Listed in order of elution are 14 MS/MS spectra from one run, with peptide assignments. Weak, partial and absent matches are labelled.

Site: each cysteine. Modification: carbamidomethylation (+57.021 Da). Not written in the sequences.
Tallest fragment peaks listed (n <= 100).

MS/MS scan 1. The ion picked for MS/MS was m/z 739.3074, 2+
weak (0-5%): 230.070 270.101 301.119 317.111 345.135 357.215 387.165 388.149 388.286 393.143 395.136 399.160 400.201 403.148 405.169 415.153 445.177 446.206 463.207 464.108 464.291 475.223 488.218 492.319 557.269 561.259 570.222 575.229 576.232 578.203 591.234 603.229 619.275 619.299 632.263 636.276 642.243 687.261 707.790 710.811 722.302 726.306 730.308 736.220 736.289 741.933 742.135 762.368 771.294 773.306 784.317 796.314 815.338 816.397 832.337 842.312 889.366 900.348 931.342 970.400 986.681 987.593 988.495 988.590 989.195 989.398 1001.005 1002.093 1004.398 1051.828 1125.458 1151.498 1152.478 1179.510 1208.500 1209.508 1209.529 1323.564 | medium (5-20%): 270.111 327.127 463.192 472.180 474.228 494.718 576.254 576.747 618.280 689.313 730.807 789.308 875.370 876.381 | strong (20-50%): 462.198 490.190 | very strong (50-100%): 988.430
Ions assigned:
561.259,y4
689.313,y5
875.370,y7
789.308,b7
771.294,b7-H2O
900.348,b8-NH3
730.308,p-H2O++
730.807,p-NH3++
876.381,y7 M+1
Possible sequences:
* MEDRAGEQEQER | 80%

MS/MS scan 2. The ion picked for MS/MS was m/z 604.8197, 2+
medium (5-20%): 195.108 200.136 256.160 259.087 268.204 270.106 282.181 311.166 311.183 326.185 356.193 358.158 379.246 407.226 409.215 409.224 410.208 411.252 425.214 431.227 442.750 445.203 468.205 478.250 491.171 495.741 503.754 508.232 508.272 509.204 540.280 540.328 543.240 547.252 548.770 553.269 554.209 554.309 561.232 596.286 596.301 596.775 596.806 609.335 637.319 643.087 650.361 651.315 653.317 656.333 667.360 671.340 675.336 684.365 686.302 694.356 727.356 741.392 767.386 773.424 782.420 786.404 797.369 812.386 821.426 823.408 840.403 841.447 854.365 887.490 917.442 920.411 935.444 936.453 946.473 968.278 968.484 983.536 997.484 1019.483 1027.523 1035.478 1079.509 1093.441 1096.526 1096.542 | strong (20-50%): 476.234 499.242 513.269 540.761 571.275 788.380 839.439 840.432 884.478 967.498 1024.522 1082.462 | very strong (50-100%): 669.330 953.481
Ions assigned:
411.252,y3
540.280,y4
669.330,y5
782.420,y6
839.439,y7
953.481,y8
1024.522,y9
651.315,y5-H2O
821.426,y7-H2O
936.453,y8-NH3
503.754,y9-H2O++
409.215,b5-H2O
410.208,b5-NH3
596.301,p-NH3++
356.193,internal LANG
596.806,p-NH3++ M+1
Possible sequences:
* ALANGIEEVHR | 99%
Mass error: -5.0 ppm
Intensity explained: 26%

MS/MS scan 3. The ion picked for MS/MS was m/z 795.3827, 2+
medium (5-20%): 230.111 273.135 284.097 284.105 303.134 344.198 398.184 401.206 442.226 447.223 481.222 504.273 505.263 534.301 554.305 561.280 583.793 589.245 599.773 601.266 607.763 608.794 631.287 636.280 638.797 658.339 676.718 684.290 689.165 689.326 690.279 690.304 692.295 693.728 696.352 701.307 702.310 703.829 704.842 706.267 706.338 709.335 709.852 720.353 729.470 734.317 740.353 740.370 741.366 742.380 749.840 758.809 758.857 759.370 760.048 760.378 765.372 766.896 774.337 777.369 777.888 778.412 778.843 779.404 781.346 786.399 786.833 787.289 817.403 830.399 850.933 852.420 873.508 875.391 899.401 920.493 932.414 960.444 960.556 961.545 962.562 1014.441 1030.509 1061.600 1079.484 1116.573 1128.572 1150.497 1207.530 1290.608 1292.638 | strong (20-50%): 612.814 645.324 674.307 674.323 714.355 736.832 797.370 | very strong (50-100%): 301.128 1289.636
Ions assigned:
504.273,y4
932.414,y8
1079.484,y9
1289.636,y11
645.324,y11++
301.128,b2
398.184,b3
658.339,b5
704.842,y12-H2O++
599.773,b10-NH3++
273.135,a2
Possible sequences:
* YHPLFGNQEELDK | 90%
Mass error: -0.8 ppm
Intensity explained: 22%

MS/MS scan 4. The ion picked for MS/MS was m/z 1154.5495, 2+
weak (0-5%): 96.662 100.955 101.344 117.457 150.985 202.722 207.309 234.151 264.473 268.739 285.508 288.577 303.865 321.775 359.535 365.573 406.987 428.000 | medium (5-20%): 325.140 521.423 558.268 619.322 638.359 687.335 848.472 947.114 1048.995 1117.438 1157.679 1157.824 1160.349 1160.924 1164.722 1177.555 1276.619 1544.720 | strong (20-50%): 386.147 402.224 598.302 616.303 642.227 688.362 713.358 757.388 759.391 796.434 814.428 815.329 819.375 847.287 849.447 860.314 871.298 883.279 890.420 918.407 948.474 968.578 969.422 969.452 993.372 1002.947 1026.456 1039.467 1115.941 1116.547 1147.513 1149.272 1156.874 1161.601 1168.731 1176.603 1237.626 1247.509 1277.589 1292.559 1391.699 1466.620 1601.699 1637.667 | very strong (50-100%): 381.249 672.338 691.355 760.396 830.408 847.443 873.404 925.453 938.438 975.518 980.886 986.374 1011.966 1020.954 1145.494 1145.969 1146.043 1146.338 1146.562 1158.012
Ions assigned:
691.355,y6
847.443,y8
1276.619,y12
616.303,b6
687.335,b7
918.407,b9
830.408,y8-NH3
1039.467,y20-H2O++
598.302,b6-H2O
Possible sequences:
* LVGCSVAACNTEAQGVQESLSK | 90%
Mass error: +0.4 ppm
Intensity explained: 12%

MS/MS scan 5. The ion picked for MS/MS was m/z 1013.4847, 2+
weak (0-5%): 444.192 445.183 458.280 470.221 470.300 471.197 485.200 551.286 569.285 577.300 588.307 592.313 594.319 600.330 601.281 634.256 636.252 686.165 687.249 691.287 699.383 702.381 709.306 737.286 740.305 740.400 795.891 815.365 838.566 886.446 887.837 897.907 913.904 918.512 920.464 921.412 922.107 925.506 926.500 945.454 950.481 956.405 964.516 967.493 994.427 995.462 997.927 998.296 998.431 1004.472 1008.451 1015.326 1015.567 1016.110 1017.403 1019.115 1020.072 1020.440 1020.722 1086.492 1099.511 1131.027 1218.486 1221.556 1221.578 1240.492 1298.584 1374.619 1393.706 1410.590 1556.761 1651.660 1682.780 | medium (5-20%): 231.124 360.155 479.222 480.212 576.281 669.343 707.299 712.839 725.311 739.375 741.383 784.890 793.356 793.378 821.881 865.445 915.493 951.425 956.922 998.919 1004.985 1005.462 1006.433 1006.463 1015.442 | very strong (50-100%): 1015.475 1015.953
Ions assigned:
702.381,y6
865.445,y7
964.516,y8
1393.706,y13
1556.761,y14
470.221,b4
1004.985,p-NH3++
Possible sequences:
* QGHFYGETAAVYVAVEER | 90%
Mass error: -2.1 ppm
Intensity explained: 7%

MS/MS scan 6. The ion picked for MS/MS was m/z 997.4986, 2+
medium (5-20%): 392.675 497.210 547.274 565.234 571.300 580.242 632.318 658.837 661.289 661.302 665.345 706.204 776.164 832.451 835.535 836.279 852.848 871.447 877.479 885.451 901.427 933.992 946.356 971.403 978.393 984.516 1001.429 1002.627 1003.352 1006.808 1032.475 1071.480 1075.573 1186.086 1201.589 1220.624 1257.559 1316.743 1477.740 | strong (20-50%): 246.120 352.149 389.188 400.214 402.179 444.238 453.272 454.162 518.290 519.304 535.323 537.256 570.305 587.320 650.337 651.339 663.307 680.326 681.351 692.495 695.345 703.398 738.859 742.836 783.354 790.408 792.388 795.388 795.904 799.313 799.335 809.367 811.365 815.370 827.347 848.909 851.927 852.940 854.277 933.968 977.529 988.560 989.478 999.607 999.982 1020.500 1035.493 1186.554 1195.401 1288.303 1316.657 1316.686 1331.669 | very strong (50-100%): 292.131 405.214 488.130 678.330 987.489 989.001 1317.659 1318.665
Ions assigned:
703.398,y6
832.451,y7
1075.573,y10
1316.657,y13
658.837,y13++
738.859,y14++
795.388,y15++
851.927,y16++
292.131,b2
405.214,b3
518.290,b4
678.330,b5
1201.589,y12-H2O
650.337,y13-NH3++
661.302,b5-NH3
815.370,b7-NH3
901.427,b8-H2O
989.001,p-NH3++
Possible sequences:
* QYLLCPGSSGVENTELVK | 90%
Mass error: +0.0 ppm
Intensity explained: 24%

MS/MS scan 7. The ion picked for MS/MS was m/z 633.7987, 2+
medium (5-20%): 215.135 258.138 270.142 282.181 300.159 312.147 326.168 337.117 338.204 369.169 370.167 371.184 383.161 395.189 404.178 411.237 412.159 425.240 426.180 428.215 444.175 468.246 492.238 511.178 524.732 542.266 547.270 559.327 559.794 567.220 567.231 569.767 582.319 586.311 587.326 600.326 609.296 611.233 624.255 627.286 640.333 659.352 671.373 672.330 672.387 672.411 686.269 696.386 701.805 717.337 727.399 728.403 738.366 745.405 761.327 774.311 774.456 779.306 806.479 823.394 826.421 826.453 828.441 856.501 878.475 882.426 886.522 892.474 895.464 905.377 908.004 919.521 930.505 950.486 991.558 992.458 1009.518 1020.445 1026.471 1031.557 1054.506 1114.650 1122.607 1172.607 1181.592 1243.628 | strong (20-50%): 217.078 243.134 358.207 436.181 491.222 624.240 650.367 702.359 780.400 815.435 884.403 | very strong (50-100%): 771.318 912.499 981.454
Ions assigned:
436.181,y3
567.231,y4
624.255,y5
771.318,y6
884.403,y7
981.454,y8
491.222,y8++
Possible sequences:
* GLDPLFGMCEK | 90%
Mass error: +3.5 ppm
Intensity explained: 14%

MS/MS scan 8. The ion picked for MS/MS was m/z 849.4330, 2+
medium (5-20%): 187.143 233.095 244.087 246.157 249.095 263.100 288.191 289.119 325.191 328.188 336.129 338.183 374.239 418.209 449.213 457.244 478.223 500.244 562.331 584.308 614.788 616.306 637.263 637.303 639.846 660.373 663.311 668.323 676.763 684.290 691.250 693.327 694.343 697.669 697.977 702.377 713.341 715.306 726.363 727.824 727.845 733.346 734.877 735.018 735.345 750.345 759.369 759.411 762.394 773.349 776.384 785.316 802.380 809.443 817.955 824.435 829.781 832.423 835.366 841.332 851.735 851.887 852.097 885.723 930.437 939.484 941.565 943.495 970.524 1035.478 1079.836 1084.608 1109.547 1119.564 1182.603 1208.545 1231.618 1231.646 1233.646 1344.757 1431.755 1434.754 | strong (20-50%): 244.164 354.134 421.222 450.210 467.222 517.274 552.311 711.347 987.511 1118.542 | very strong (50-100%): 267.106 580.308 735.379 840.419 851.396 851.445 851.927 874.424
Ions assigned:
517.274,y4
759.411,y6
874.424,y7
987.511,y8
1118.542,y9
1231.646,y10
1431.755,y12
267.106,b2
354.134,b3
467.222,b4
580.308,b5
711.347,b6
824.435,b7
500.244,y4-NH3
776.384,y13-NH3++
249.095,b2-H2O
336.129,b3-H2O
449.213,b4-H2O
693.327,b6-H2O
552.311,a5
840.419,p-H2O++
338.183,internal HSI
Possible sequences:
* EHSILMIDEINDIR | 99%
Mass error: +3.5 ppm
Intensity explained: 33%

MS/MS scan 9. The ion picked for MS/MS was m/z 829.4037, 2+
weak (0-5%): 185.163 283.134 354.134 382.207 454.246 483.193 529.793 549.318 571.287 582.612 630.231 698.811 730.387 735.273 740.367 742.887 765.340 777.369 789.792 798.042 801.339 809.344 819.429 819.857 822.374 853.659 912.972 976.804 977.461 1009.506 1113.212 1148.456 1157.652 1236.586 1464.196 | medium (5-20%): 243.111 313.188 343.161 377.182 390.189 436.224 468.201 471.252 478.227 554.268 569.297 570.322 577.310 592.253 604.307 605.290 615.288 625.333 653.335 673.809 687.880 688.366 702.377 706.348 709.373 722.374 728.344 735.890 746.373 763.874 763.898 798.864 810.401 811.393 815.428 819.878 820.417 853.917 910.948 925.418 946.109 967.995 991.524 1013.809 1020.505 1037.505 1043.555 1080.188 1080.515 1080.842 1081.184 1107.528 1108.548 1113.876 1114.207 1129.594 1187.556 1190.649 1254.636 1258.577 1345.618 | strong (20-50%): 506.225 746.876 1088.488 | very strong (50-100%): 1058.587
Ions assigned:
436.224,y3
549.318,y4
810.401,y6
925.418,y7
1088.488,y8
1187.556,y9
1258.577,y10
1345.618,y11
313.188,b3
471.252,b5
570.322,b6
763.874,y13-NH3++
382.207,b4-H2O
Possible sequences:
* NVVSAVYDCTLNFR | 99%
Mass error: -0.1 ppm
Intensity explained: 17%

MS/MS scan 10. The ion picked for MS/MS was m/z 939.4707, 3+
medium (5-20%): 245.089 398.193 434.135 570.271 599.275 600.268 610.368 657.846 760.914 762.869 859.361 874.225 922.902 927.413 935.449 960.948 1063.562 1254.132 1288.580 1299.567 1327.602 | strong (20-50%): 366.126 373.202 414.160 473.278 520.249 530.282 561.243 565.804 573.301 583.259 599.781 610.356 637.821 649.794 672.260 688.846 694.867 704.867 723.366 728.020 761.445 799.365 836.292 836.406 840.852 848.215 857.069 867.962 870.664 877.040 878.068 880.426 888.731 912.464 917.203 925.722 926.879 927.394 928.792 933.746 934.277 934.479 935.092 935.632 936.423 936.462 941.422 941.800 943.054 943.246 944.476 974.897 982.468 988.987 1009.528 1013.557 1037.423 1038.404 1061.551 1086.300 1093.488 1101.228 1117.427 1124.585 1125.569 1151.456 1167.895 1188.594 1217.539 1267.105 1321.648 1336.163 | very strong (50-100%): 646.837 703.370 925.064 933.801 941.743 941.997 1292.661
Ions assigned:
799.365,y6
936.423,y7
599.275,y9++
649.794,y10++
762.869,y12++
836.406,y13++
936.462,y15++
610.368,b5
573.301,b10++
1292.661,b11
646.837,b11++
703.370,b12++
1009.528,b17++
1124.585,b19++
1188.594,b20++
1254.132,b21++
1321.648,y22-H2O++
637.821,b11-H2O++
694.867,b12-NH3++
933.801,p-NH3+++
599.781,y9++ M+1
Possible sequences:
* RKPVEGYDISFLITNFHTEQMYK | 99%
Mass error: -3.6 ppm
Intensity explained: 25%

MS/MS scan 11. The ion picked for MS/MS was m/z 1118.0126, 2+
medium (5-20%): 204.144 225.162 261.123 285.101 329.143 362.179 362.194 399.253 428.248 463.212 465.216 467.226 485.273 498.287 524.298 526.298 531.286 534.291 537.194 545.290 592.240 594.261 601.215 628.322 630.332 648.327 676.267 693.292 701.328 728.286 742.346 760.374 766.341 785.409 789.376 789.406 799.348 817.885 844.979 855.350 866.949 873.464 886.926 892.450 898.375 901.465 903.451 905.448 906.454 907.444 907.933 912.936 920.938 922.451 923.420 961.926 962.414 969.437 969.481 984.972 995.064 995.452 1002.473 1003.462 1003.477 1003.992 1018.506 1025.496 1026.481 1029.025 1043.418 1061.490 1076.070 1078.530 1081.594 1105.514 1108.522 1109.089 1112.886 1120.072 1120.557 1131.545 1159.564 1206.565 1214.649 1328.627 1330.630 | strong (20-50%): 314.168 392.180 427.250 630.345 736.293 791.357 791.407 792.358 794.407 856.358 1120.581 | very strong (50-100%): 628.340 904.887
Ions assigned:
728.286,y6
1043.418,y9
856.358,y14++
904.887,y15++
1061.490,y18++
314.168,b3
427.250,b4
524.298,b5
901.465,b8
873.464,a8
Possible sequences:
* LAEIPYDVQYSDIDYMDGK | 90%
Mass error: +0.8 ppm
Intensity explained: 18%

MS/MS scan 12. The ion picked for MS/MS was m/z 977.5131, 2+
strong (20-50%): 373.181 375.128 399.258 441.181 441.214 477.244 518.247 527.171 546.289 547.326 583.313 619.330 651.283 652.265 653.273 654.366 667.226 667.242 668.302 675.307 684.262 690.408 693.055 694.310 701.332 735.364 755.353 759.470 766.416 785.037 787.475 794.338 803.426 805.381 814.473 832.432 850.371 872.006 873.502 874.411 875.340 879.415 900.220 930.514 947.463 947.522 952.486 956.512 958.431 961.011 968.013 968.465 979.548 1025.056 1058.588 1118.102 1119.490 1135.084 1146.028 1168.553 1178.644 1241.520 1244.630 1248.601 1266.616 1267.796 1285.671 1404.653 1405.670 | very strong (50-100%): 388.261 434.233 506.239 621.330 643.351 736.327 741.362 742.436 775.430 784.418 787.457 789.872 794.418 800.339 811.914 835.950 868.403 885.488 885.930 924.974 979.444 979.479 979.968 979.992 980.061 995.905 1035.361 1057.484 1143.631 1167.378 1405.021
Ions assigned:
506.239,y4
619.330,y5
1266.616,y11
787.475,b7
1248.601,y11-H2O
Possible sequences:
* GQLYLLVTDQGFLTEEK | 90%
Mass error: +1.1 ppm
Intensity explained: 4%

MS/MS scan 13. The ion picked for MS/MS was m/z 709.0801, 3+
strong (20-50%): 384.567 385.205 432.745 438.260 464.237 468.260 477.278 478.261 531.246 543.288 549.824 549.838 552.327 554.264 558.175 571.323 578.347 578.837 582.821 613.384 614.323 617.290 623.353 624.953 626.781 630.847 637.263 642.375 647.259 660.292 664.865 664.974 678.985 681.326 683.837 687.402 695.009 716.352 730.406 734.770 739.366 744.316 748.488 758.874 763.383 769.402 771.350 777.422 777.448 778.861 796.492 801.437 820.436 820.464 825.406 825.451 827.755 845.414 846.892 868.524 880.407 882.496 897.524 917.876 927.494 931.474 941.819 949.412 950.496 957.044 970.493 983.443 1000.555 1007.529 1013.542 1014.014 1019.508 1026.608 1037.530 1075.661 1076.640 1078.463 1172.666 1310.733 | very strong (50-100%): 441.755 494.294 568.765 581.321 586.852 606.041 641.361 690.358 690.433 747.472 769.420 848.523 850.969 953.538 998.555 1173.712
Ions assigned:
747.472,y6
848.523,y7
1075.661,y9
586.852,y10++
641.361,b6
769.420,b7
882.496,b8
441.755,b8++
953.538,b9
477.278,b9++
582.821,b11++
578.347,y10-NH3++
868.524,y16-H2O++
623.353,b6-H2O
432.745,b8-H2O++
630.847,b12-NH3++
730.406,b14-H2O++
385.205,internal DGLV
Possible sequences:
* KQDGLVQIAPNLTVIQFIK | 90%
Mass error: -5.7 ppm
Intensity explained: 25%

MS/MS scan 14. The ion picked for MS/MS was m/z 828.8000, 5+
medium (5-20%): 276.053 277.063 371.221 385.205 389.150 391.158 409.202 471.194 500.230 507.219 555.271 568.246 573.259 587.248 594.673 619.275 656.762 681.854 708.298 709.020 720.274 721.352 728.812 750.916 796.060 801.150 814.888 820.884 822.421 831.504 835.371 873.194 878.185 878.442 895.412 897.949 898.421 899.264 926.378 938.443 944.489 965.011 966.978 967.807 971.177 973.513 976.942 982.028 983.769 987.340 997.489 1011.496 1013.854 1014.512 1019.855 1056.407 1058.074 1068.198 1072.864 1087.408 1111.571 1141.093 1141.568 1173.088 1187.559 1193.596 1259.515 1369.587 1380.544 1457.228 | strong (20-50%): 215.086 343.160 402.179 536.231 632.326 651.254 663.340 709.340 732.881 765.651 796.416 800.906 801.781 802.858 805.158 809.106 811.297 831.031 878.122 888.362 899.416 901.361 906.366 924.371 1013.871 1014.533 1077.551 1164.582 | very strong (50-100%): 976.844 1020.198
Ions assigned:
898.421,y7
1011.496,y8
681.854,y11++
822.421,y14++
663.340,y17+++
709.020,y18+++
944.489,y24+++
976.844,y25+++
1072.864,y27+++
536.231,b5
651.254,b6
811.297,b7
924.371,b8
906.366,b8-H2O
Possible sequences:
* YDSAVDCICQPSIFVIFHDTQALPTHLITCEHVPR | 90%
Mass error: -1.6 ppm
Intensity explained: 20%

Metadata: Biological source: Homo sapiens. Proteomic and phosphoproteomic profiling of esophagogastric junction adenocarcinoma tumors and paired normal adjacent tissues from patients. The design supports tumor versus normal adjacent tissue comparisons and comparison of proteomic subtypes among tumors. Recorded for this sample: material: esophagogastric junction tissue. Digestion protease: trypsin. Source instrument: autoflex.